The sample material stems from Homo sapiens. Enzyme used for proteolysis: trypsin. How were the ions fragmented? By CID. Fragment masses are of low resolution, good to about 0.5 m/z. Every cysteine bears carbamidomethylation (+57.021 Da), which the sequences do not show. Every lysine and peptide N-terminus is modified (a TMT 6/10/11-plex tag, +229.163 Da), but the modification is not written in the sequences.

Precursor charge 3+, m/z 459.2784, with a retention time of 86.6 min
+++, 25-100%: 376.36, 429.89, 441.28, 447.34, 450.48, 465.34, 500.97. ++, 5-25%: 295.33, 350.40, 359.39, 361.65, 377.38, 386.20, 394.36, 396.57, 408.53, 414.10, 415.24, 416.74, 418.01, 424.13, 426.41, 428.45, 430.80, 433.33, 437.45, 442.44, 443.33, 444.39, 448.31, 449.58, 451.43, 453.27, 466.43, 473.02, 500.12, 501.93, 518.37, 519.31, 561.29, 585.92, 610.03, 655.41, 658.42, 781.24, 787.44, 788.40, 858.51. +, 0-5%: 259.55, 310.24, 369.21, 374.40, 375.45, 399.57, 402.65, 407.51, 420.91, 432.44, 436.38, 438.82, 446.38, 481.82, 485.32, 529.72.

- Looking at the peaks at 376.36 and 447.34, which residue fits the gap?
  Peak-to-peak difference 70.98; matches alanine (A), residue mass 71.04.

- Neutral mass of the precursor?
  M = (m/z − 1.00728) × 3 = 1374.813 Da.

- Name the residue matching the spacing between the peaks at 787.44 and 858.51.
  The gap is 71.07, which matches alanine (A), residue mass 71.04.

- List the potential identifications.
  LDSLEAAAK
Probability correct: 99%

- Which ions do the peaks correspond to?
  [(295.33, "y4++"), (376.36, "y1"), (377.38, "y1 isotope"), (394.36, "b5++"), (416.74, "y6++"), (429.89, "b6++"), (447.34, "y2"), (448.31, "y2 isotope"), (453.27, "precursor-H2O+++"), (465.34, "b7++"), (500.97, "b8++"), (518.37, "y3"), (519.31, "y3 isotope"), (658.42, "b4"), (787.44, "b5"), (788.40, "b5 isotope"), (858.51, "b6")]

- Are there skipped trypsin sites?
  No.